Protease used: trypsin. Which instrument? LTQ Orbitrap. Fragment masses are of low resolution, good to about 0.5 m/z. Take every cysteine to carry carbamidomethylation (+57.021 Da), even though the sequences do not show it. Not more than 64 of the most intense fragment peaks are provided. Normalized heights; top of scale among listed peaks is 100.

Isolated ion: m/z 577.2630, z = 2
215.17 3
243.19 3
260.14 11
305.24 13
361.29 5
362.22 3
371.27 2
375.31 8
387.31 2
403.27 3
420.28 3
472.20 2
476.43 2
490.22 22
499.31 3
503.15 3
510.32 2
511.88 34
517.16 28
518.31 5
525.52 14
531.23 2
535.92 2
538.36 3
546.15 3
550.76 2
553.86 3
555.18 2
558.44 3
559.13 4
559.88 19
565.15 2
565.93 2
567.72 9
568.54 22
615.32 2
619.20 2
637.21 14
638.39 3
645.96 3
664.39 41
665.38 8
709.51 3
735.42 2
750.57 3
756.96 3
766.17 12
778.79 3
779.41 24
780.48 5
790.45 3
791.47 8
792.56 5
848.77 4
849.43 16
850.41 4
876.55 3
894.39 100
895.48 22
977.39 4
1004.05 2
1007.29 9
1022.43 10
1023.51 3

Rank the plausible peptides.
MKDDFPDSAK (prob. 99%)

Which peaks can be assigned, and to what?
y8: 894.39
y6: 664.39
y9²⁺: 511.88
y5: 517.16
y7: 779.41
y8 iso1: 895.48
b4: 490.22
prec-H2O²⁺: 568.54
b7: 849.43
b5: 637.21
y3: 305.24
b2: 260.14
y9: 1022.43
b9: 1007.29
b3: 375.31
y6 iso1: 665.38
y7 iso1: 780.48
y5 iso1: 518.31
b7 iso1: 850.41
y9 iso1: 1023.51
b5 iso1: 638.39
b2-NH3: 243.19
y4-NH3: 403.27
y4: 420.28
y5-H2O: 499.31
b4-H2O: 472.20
b5-H2O: 619.20

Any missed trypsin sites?
1, located after K2.